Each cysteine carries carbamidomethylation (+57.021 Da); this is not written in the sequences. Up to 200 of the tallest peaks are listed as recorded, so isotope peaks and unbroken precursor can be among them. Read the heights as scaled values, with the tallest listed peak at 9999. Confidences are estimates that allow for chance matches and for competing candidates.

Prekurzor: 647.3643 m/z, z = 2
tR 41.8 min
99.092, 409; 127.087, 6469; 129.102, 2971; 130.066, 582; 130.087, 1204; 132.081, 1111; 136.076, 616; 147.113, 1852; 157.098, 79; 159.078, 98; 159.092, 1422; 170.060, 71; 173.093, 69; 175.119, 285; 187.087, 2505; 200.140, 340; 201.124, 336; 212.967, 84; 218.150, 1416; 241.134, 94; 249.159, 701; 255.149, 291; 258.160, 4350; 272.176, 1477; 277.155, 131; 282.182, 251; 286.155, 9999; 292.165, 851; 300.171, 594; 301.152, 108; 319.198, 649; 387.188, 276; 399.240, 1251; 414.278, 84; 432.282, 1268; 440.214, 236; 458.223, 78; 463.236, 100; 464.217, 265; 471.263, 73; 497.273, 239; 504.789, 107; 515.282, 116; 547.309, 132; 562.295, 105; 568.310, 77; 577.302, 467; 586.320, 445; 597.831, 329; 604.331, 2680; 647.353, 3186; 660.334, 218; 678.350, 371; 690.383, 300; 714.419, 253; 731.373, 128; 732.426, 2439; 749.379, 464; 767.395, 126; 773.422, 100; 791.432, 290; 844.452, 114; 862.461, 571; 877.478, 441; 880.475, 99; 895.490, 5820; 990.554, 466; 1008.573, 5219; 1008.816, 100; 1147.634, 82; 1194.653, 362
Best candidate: VWIYKGDLTAK
Match confidence: 99%
Elemental formula: C62H96N14O16
Calculated monoisotopic mass: 1292.7129 Da
Mass error: +0.9 ppm
Intensity explained: 72%
Protein: 30S ribosomal protein S3 (rpsC, A0ACD4B4N2)
Residues: 204-214
Stretches of unproven order: none
Peaks accounted for: 147.113: y1, 218.150: y2, 319.198: y3, 432.282: y4, 547.309: y5, 604.331: y6, 732.426: y7, 895.490: y8, 1008.573: y9, 504.789: y9++, 1194.653: y10, 597.831: y10++, 286.155: b2, 399.240: b3, 129.102: y1-H2O, 130.087: y1-NH3, 200.140: y2-H2O, 201.124: y2-NH3, 586.320: y6-H2O, 714.419: y7-H2O, 877.478: y8-H2O, 990.554: y9-H2O, 258.160: a2, 173.093: int. TA, 249.159: int. IY-CO, 272.176: int. WI-CO, 277.155: int. IY, 292.165: int. YK, 300.171: int. WI, 301.152: int. KGD, 387.188: int. GDLT, 463.236: int. WIY, 464.217: int. YKGD, 136.076: immonium Y, 159.092: immonium W

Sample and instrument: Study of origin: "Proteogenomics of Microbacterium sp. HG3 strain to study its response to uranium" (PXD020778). Sample organism: Microbacterium sp. Recorded for this sample: strain: HG3. The proteins were cleaved with trypsin. These spectra were measured on Q Exactive HF.